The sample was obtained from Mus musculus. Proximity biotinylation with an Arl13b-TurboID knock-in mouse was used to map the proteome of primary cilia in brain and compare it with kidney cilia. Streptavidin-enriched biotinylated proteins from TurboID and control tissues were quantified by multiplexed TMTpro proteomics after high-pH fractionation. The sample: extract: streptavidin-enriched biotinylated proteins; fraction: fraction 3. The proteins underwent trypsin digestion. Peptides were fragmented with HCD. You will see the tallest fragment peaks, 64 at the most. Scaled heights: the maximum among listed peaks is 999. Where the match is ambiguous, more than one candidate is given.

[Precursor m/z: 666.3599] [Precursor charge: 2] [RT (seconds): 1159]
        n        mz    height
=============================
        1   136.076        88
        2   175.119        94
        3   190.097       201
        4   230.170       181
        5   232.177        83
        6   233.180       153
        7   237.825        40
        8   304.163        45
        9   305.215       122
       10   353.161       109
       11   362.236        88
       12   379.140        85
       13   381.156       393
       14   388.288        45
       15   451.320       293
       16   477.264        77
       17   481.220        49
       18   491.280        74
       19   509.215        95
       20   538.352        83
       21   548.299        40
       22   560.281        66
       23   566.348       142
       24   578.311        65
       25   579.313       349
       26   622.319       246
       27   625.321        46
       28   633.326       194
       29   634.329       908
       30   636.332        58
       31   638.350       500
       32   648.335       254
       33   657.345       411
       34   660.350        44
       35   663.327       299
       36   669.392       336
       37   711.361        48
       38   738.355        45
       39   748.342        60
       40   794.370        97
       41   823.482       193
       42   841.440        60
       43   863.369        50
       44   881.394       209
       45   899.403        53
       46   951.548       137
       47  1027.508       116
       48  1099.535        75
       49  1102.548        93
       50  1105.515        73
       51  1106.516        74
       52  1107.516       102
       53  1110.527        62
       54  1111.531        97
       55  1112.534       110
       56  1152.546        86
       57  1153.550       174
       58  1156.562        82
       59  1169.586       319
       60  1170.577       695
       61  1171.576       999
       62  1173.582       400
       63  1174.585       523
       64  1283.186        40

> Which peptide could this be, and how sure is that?
#1 [+304.2071]-GEGDMSK[+304.2071] (confident, 98%)

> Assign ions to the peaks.
669.392 → y3
663.327 → b4
451.320 → y1
881.394 → b6
305.215 → whole tag
794.370 → b5
362.236 → b1
538.352 → y2
491.280 → b2
841.440 → y5
548.299 → b3

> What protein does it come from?
Protein unc-13 homolog A (Unc13a, Q4KUS2), residues 476 to 482.